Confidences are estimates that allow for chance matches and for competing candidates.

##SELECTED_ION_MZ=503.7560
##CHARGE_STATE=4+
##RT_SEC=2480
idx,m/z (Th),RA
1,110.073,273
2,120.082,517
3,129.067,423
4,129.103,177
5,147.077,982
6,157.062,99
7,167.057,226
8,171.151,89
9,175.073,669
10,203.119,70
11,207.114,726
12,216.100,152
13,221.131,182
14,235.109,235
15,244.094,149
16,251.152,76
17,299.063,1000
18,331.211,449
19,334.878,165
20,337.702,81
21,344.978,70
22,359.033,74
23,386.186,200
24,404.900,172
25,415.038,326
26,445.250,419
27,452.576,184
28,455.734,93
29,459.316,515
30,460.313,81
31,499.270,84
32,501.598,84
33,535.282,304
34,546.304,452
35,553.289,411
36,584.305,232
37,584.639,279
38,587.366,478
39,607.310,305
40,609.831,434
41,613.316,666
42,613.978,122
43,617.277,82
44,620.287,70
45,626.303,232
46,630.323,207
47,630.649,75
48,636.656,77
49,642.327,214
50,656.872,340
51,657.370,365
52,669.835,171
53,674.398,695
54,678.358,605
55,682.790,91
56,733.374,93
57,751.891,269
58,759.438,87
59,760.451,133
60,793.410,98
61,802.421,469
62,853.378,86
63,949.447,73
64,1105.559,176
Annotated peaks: y5 at 587.366, y6 +S at 674.398, y6^2 at 337.702, y8^2 +SQ at 445.250, y10 +TD at 1105.559, y10^2 at 553.289, y11^2 +I at 609.831, y12^2 +H at 678.358, y12^3 at 452.576, y13^2 +F at 751.891, y13^3 at 501.598, y14^2 +T at 802.421, y14^3 at 535.282, y15^3 +F at 584.305, y16^3 +S at 613.316, y17^3 +S at 642.327, b2 +SS at 175.073, y1-18 at 129.103, y6-17 at 657.370, y14-18^2 at 793.410, b2-18 at 157.062, b3-18 at 244.094, a2 at 147.077, int. SF-28 at 207.114, int. SQ at 216.100, int. SF at 235.109, int. HI at 251.152, int. TFH at 386.186, int. TFHI at 499.270, H immonium at 110.073, F immonium at 120.082, y15^3+i at 584.639
Matches:
* SSSFTFHITDSQSQGVRK (99%)
Mods: none
Formula: C86H134N26O30
Backbone bonds with an ion: 11 of 17
Protein's organism: Homo sapiens
Neutral mass: 2010.995 Da

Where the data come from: The biological material was derived from Homo sapiens. The peptides result from digestion with trypsin. The peptide ions were fragmented by HCD.